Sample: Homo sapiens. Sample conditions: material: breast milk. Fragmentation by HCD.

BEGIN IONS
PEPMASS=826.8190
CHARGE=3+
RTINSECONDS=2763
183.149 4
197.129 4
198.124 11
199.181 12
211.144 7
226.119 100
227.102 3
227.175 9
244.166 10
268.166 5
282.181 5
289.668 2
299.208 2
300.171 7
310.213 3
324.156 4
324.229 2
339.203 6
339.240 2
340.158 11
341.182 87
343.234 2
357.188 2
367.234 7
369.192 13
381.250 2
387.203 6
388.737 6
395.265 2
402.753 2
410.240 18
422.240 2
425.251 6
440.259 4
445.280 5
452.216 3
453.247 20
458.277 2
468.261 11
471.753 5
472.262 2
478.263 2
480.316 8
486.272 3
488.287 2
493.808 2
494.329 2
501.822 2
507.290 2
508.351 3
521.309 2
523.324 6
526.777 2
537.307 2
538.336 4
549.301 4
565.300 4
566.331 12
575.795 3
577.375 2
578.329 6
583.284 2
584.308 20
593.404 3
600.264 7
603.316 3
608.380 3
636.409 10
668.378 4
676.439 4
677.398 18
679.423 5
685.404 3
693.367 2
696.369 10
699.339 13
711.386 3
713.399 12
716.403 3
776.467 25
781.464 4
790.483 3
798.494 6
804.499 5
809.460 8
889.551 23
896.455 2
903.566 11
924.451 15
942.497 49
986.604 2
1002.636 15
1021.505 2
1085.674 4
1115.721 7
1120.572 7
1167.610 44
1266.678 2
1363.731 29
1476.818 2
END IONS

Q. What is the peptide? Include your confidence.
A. ILPLAQPAVVLPVPQPEIMEVPK, probability 99%

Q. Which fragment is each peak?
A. 244.166 y2; 343.234 y3; 603.316 y5; 716.403 y6; 942.497 y8; 471.753 y8++; 1167.610 y10; 584.308 y10++; 1266.678 y11; 1363.731 y12; 1476.818 y13; 227.175 b2; 324.229 b3; 508.351 b5; 636.409 b6; 804.499 b8; 903.566 b9; 1002.636 b10; 1115.721 b11; 526.777 y9-H2O++; 575.795 y10-NH3++; 199.181 a2; 268.166 int PAV; 282.181 int PLA; 310.213 int VLP; 367.234 int PAVV; 395.265 int LPLA; 410.240 int PLAQ; 422.240 int PVPQ; 452.216 int PQPE; 480.316 int PAVVL; 507.290 int PLAQP; 565.300 int PQPEI; 577.375 int PAVVLP; 578.329 int PLAQPA; 699.339 int PEIMEV

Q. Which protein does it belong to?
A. Beta-casein (CSN2, P05814), residues 81 to 103.